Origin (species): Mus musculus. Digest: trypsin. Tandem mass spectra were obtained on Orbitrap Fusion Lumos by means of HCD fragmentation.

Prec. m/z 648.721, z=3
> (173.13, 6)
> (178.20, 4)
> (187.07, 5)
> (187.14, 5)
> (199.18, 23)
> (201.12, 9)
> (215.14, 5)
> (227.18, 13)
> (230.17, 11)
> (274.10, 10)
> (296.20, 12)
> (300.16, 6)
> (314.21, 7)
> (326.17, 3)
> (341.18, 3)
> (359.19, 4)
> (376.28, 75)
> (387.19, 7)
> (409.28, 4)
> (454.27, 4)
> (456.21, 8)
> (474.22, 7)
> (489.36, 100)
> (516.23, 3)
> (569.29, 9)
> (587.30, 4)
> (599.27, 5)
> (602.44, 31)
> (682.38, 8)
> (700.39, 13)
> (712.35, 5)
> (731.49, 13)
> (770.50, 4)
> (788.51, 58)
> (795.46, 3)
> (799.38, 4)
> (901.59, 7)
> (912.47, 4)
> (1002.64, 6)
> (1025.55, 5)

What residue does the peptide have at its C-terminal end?
Lysine [K].

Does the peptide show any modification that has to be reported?
Yes, it bears a TMT 6/10/11-plex tag on K16.

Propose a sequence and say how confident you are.
#1 ILSISADIETIGEILK(tmt) | confident, 99%

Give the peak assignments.
376.28 (y(1) +K(tmt)), 489.36 (y(2) +L), 602.44 (y(3) +I), 731.49 (y(4) +E), 788.51 (y(5) +G), 901.59 (y(6) +I), 1002.64 (y(7) +T), 227.18 (b(2) +IL), 314.21 (b(3) +S), 700.39 (b(7)), 770.50 (y(5)-H2O), 296.20 (b(3)-H2O), 409.28 (b(4)-H2O), 682.38 (b(7)-H2O), 795.46 (b(8)-H2O), 1025.55 (b(10)-H2O), 199.18 (a(2)), 173.13 (int LS-CO), 187.07 (int AD), 187.14 (int TI-CO), 201.12 (int LS), 215.14 (int TI), 274.10 (int SAD), 300.16 (int ADI), 359.19 (int SISA), 387.19 (int ISAD), 230.17 (tag ion)

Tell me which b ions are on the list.
b2, b3 and b7.